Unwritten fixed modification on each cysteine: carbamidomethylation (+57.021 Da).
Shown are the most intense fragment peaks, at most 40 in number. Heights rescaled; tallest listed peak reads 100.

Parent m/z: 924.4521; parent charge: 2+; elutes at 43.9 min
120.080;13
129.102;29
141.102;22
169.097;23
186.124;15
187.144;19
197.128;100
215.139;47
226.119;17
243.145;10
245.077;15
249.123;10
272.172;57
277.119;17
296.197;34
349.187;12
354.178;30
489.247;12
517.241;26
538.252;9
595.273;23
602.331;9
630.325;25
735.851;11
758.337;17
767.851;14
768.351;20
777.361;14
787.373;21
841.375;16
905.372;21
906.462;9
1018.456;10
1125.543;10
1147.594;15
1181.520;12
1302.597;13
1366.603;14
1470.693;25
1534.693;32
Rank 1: ITVPAGQYIM[+15.9949]YGKFED, probability 99%
Modified residues: oxidation on M10 | Chemical formula: C85H126N18O26S | Error: +4.6 ppm | Backbone bonds with an ion: 9 of 15 | Cleavage: one end was not made by the enzyme
Annotation: 538.252: y4 | 595.273: y5 | 758.337: y6 | 905.372: y7 | 1018.456: y8 | 1181.520: y9 | 1366.603: y11 | 1534.693: y13 | 767.851: y13 2+ | 215.139: b2 | 245.077: y2-H2O | 841.375: y7-CH4SO | 1302.597: y11-CH4SO | 1470.693: y13-CH4SO | 735.851: y13-CH4SO 2+ | 197.128: b2-H2O | 296.197: b3-H2O | 187.144: a2 | 141.102: PA-CO internal | 169.097: PA internal | 186.124: GK internal | 226.119: PAG internal | 249.123: FE-CO internal | 277.119: FE internal | 349.187: YGK internal | 354.178: PAGQ internal | 517.241: PAGQY internal | 630.325: PAGQYI internal | 120.080: Imm-F | 768.351: y13 2+ isotope

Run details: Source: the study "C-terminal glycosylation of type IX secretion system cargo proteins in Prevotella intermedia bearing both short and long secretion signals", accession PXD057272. Sample origin: Prevotella intermedia ATCC 25611 = DSM 20706. enzyme=trypsin. For these measurements the instrument was Orbitrap Fusion Lumos.